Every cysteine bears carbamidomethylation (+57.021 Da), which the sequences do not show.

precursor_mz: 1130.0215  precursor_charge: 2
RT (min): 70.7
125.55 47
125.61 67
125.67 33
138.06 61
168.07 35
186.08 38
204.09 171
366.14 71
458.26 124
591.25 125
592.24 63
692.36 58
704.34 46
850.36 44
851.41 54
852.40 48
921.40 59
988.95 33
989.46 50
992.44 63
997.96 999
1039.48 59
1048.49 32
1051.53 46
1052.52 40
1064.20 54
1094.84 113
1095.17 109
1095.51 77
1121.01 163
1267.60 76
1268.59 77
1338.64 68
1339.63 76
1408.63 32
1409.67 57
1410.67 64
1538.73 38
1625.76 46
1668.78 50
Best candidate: unidentified

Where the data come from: Conditions of this sample: organism: Mus musculus; material: brain; treatment: sialidase. Peptides were generated by digestion with trypsin. Peptides were fragmented with HCD and the spectra were recorded on Orbitrap Fusion Lumos.